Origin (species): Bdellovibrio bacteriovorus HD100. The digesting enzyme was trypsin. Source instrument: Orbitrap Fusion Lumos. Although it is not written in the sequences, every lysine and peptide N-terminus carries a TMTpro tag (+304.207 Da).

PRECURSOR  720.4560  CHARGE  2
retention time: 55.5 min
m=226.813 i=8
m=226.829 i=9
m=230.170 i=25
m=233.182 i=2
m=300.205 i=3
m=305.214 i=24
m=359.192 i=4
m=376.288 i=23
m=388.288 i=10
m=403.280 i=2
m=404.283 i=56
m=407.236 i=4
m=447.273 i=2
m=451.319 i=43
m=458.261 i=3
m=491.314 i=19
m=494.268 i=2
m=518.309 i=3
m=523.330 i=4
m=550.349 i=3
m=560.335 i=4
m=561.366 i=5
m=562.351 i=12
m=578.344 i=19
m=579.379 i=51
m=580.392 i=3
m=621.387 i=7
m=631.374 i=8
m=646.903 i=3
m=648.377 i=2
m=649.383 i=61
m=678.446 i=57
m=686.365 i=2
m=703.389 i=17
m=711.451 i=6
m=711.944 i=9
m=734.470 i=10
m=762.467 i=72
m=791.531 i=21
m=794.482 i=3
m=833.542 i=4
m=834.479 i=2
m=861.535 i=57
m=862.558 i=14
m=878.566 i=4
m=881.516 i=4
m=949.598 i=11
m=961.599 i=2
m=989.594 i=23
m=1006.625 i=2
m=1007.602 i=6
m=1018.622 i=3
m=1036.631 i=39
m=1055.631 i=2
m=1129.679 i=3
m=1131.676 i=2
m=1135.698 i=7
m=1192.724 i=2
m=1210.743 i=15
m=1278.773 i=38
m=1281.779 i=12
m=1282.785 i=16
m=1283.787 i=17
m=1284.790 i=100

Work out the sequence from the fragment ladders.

The precursor is at m/z 720.4560, its charge is 2+, and its neutral mass is 1438.897 Da.

y ladder, starting at 19.018 for water plus a proton, read from the C-terminus:
y1 451.319: +432.301 = K(+304.21)
y2 579.379: +128.060 = Q
y3 678.446: +99.067 = V
y4 791.531: +113.085 = L/I
y6 949.598: +158.067 = possibly A + S, or G + T
y7 1036.631: +87.033 = S
From: last y ion; to: whole peptide (MH+); difference: 403.27 = V with the terminal +304.21

b fragments, read from the N-terminus, starting with one proton (1.007):
b1 404.283: +403.276 = V with the terminal +304.21
b2 491.314: +87.031 = S
b3 578.344: +87.030 = S
b4 649.383: +71.039 = A
b5 762.467: +113.084 = L/I
b6 861.535: +99.068 = V
b7 989.594: +128.059 = Q
From the last b ion up to MH+ less water: 432.30 = K(+304.21)

The matching sequence is VSSAIVQK, which has a calculated mass of 1438.900 Da. Note that the steps do not separate L from I.

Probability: 99%
Identified fragments: 305.214 is whole tag | 359.192 is int. SSAI | 376.288 is a1+ | 404.283 is b1+ | 451.319 is y1+ | 491.314 is b2+ | 550.349 is a3+ | 560.335 is b3-H2O+ | 561.366 is y2-H2O+ | 562.351 is y2-NH3+ | 578.344 is b3+ | 579.379 is y2+ | 621.387 is a4+ | 631.374 is b4-H2O+ | 649.383 is b4+ | 678.446 is y3+ | 711.451 is p-H2O++ | 711.944 is p-NH3++ | 734.470 is a5+ | 762.467 is b5+ | 791.531 is y4+ | 833.542 is a6+ | 861.535 is b6+ | 949.598 is y6+ | 961.599 is a7+ | 989.594 is b7+ | 1018.622 is y7-H2O+ | 1036.631 is y7+